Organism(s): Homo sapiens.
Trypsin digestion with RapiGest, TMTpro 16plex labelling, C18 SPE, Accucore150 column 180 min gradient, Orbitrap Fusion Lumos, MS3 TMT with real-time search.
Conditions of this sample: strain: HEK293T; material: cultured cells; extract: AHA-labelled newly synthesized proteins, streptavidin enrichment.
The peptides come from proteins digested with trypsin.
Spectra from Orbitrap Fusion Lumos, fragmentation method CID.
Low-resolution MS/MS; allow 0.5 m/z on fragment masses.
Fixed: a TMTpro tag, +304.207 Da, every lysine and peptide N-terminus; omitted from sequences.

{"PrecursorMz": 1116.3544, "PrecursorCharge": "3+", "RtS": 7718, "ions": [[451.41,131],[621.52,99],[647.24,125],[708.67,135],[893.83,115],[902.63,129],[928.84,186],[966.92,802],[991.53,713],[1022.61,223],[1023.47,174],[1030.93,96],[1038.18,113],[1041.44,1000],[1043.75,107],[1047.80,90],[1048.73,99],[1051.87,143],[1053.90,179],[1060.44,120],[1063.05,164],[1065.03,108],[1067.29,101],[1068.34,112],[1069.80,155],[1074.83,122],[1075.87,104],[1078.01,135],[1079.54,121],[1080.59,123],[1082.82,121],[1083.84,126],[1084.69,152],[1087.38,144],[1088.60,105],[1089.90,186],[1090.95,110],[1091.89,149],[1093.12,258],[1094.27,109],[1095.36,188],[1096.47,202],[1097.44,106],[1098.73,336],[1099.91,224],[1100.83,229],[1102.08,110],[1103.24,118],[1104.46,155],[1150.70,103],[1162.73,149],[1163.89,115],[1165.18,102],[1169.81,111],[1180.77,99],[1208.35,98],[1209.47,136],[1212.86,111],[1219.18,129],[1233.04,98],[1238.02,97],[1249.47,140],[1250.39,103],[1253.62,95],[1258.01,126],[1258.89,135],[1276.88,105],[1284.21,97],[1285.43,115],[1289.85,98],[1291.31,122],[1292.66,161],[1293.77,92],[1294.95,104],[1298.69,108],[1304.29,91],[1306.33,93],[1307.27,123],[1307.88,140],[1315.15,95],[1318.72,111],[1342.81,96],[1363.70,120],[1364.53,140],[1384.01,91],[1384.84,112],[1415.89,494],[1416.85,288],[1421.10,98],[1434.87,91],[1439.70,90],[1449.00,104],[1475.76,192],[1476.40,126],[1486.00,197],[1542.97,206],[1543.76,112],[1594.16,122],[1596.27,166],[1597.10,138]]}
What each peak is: 451.41 y(1), 621.52 y(3), 1048.73 y(8), 1162.73 y(9), 1318.72 y(11), 1415.89 y(12), 708.67 y(12)^2+, 902.63 b(11)^2+, 966.92 b(12)^2+, 1043.75 b(14)^2+, 1093.12 b(15)^2+, 1258.01 b(19)^2+, 1307.27 b(20)^2+, 1449.00 b(23)^2+, 1486.00 b(8)-NH3, 1163.89 y(9) isotope, 1416.85 y(12) isotope
Possible sequences:
1. VTLELKPLSTLQPGVNSGAVILGK - 0.90
PTMs: only the fixed ones
Formula: C134[13C]21H267N31[15N]6O42
Theoretical neutral mass: 3346.0421 Da
Share of listed intensity explained: 22%
Bonds covered: 10 of 23
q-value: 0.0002
Protein match: Tetratricopeptide repeat protein 5 (TTC5, Q8N0Z6)
Residues whose order the peaks leave open: V1-L11, S17-A19, L22-G23